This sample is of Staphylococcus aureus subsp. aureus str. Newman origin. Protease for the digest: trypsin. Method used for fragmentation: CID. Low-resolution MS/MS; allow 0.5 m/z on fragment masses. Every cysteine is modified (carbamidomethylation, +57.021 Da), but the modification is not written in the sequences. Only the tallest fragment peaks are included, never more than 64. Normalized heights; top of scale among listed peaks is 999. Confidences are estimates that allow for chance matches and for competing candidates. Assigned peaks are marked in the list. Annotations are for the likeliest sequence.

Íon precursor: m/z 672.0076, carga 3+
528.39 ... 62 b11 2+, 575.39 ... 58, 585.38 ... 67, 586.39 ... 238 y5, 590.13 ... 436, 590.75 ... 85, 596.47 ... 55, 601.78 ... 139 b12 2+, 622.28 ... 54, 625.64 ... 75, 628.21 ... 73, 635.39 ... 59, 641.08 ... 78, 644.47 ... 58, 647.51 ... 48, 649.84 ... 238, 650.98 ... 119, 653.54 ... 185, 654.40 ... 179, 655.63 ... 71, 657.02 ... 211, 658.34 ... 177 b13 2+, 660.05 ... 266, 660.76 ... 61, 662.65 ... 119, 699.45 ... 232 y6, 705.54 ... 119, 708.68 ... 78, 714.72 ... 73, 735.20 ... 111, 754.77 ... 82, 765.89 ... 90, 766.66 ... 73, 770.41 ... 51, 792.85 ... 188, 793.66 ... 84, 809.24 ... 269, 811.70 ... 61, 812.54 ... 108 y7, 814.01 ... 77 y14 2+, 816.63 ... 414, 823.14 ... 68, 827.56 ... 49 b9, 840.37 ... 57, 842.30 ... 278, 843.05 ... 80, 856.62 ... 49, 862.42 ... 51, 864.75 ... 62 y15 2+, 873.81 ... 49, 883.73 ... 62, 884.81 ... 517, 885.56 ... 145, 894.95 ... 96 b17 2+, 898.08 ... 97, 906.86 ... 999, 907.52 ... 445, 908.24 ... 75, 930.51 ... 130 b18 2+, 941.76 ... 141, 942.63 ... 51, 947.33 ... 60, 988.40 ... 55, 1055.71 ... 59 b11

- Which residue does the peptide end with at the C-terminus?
  K, lysine.

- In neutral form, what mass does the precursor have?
  From (m/z − 1.00728) × 3 we get 2013.001 Da.

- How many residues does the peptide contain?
  Number of residues: 19.

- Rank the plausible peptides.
  AGASTTDK[Label:13C(6)15N(2)]SVEFLLNMDAK[Label:13C(6)15N(2)] (confidence 99%)

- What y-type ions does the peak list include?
  y5, y6, y7, y14 and y15.

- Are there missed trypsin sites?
  There are none.